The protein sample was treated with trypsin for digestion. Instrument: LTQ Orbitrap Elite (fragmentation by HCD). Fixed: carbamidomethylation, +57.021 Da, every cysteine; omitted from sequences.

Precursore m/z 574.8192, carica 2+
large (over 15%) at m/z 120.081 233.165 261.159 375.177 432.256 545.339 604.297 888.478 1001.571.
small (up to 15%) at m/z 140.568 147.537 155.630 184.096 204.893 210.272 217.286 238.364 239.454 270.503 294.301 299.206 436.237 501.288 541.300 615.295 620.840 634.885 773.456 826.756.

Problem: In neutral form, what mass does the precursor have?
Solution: 1147.624 Da, the result of (m/z minus 1.00728) times 2.

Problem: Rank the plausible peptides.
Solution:
1. FLDK(+100.02)LGLSR, 99%

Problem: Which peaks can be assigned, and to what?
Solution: 432.26: y4 | 545.34: y5 | 773.46: y6 | 888.48: y7 | 1001.57: y8 | 501.29: y8^2 | 261.16: b2 | 604.30: b4 | 233.17: a2 | 120.08: immonium F

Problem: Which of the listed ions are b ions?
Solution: b2 and b4.